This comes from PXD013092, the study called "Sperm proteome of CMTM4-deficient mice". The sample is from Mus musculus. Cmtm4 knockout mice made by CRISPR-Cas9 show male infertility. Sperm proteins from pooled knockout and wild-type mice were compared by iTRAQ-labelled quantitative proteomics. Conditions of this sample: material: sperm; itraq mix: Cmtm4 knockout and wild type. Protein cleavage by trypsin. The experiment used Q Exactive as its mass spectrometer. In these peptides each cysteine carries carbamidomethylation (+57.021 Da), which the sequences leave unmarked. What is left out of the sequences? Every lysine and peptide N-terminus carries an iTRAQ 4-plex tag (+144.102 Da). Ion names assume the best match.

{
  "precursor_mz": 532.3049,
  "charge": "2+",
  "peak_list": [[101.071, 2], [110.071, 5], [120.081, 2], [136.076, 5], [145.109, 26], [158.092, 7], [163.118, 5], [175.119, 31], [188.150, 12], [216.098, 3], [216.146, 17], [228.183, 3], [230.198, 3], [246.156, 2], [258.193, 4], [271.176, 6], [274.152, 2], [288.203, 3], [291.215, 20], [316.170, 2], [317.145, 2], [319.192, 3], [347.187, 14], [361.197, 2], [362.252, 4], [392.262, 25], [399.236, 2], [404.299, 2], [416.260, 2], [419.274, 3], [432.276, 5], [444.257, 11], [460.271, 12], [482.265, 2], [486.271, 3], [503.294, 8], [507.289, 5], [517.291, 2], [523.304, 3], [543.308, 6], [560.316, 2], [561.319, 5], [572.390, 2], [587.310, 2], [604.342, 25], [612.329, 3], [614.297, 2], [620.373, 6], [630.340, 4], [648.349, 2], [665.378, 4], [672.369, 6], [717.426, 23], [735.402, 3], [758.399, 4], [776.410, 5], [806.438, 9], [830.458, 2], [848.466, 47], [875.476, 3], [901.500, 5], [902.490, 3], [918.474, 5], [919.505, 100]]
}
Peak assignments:
101.071 → immonium Q
145.109 → whole tag
158.092 → y1-NH3
175.119 → y1
188.150 → a1
216.098 → int(SQ)
216.146 → b1
271.176 → y2-NH3
288.203 → y2
317.145 → int(TSQ)
319.192 → a2
347.187 → b2
399.236 → y3-NH3
416.260 → y3
432.276 → a3
460.271 → b3
486.271 → y4-NH3
503.294 → y4
523.304 → p-H2O^2
543.308 → b4-H2O
561.319 → b4
587.310 → y5-NH3
604.342 → y5
630.340 → b5-H2O
648.349 → b5
717.426 → y6
758.399 → b6-H2O
776.410 → b6
830.458 → y7-H2O
848.466 → y7
Top hit: AMLTSQIR, high
PTMs: only the fixed ones; Molecular formula: C42[13C]3H82N13[15N]O13S; Monoisotopic mass: 1062.5977 Da; Precursor error: -2.4 ppm; Bonds covered: 7 of 7; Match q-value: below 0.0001; Source protein: Coiled-coil domain-containing protein 39 (Ccdc39, Q9D5Y1); Residues: 608-615; Neutral mass: 1062.595 Da; Residues whose order the peaks leave open: none